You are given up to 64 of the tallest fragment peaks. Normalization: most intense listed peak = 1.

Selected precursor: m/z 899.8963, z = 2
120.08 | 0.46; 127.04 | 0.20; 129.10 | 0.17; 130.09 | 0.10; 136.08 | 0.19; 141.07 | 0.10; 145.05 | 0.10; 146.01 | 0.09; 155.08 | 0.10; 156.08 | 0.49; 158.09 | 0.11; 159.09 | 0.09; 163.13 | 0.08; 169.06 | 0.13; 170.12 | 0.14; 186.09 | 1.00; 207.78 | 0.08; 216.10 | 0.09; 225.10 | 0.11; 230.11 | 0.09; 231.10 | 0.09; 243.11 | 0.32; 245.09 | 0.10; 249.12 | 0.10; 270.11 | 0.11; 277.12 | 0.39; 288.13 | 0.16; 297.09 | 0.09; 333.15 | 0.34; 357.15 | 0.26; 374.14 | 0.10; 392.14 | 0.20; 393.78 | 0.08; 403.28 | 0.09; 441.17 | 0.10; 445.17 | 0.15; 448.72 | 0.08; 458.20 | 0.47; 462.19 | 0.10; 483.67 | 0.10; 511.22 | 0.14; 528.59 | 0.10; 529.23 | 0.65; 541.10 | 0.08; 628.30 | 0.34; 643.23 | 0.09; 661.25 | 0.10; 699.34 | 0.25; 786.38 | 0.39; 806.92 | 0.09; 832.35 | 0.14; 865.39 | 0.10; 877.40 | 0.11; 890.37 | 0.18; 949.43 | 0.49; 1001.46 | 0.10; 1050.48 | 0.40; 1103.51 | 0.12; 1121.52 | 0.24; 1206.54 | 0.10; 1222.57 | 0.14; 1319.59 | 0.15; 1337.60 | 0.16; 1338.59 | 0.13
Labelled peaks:
* 156.08 = y1
* 243.11 = y2
* 357.15 = y3
* 458.20 = y4
* 529.23 = y5
* 628.30 = y6
* 699.34 = y7
* 786.38 = y8
* 949.43 = y9
* 1050.48 = y10
* 1121.52 = y11
* 1222.57 = y12
* 1337.60 = y13
* 186.09 = b2
* 333.15 = b3
* 462.19 = b4
* 225.10 = y2-H2O
* 441.17 = y4-NH3
* 511.22 = y5-H2O
* 1103.51 = y11-H2O
* 1319.59 = y13-H2O
* 169.06 = b2-NH3
* 445.17 = b4-NH3
* 661.25 = b6-NH3
* 832.35 = b8-H2O
* 158.09 = a2
* 216.10 = int. TN
* 249.12 = int. FE-CO
* 277.12 = int. FE
* 374.14 = int. FED-H2O
* 392.14 = int. FED
* 120.08 = immonium F
* 136.08 = immonium Y
Sequence: ANFEDTATYSAVATNSH (0.99)
Elemental formula: C76H111N21O30
Calculated mass: 1797.7806 Da
Precursor error: -1.4 ppm
Matched intensity: 73%
Bonds covered: 15 of 16
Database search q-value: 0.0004
Source protein: Myomesin 2 (Myom2, Q14BI5)
Residues: 219-235
Neutral mass: 1797.778 Da
Termini: one end was not made by the enzyme

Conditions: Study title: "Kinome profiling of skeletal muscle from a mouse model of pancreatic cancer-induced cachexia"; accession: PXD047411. The sample derives from Mus musculus. Experimental condition: strain: C57BL/6J; material: quadriceps muscle; extract: multiplexed kinase inhibitor bead enrichment. Digestion protease: trypsin. Which instrument and fragmentation? Q Exactive HF and HCD.